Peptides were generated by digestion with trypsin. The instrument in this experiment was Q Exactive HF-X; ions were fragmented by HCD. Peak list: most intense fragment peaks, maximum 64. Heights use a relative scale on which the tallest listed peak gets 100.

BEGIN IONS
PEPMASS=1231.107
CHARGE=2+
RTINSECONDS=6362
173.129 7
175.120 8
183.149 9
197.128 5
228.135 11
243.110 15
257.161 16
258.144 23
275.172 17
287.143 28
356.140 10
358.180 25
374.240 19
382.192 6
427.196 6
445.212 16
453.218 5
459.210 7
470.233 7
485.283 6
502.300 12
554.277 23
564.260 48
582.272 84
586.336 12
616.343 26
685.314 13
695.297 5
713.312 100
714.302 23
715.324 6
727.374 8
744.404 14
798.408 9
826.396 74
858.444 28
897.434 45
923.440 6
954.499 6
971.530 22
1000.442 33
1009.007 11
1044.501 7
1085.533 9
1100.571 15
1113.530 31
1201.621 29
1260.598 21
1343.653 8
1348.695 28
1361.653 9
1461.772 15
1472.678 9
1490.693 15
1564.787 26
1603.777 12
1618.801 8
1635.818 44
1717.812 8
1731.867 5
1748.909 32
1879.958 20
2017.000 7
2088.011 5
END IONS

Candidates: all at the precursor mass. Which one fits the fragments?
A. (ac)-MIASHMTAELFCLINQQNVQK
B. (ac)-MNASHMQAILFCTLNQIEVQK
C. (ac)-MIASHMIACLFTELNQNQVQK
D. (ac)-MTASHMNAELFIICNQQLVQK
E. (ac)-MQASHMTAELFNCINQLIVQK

The answer is (ac)-MIASHMIACLFTELNQNQVQK, option C.

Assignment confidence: 99%
Assigned peaks: [(228.135, "internal LN"), (243.110, "internal NQ"), (257.161, "y2-H2O"), (258.144, "y2-NH3"), (275.172, "y2"), (287.143, "b2"), (356.140, "internal SHM"), (358.180, "b3"), (374.240, "y3"), (382.192, "internal HMI"), (445.212, "b4"), (502.300, "y4"), (554.277, "a5"), (564.260, "b5-H2O"), (582.272, "b5"), (616.343, "y5"), (685.314, "a6"), (695.297, "b6-H2O"), (713.312, "b6"), (727.374, "y6-NH3"), (744.404, "y6"), (826.396, "b7"), (858.444, "y7"), (897.434, "b8"), (923.440, "b16++"), (954.499, "y8-NH3"), (971.530, "y8"), (1000.442, "b9"), (1009.007, "y17++"), (1044.501, "b18++"), (1085.533, "a10"), (1100.571, "y9"), (1113.530, "b10"), (1201.621, "y10"), (1260.598, "b11"), (1348.695, "y11"), (1361.653, "b12"), (1461.772, "y12"), (1472.678, "b13-H2O"), (1490.693, "b13"), (1564.787, "y13"), (1603.777, "b14"), (1618.801, "y14-NH3"), (1635.818, "y14"), (1717.812, "b15"), (1731.867, "y15-NH3"), (1748.909, "y15"), (1879.958, "y16"), (2017.000, "y17")]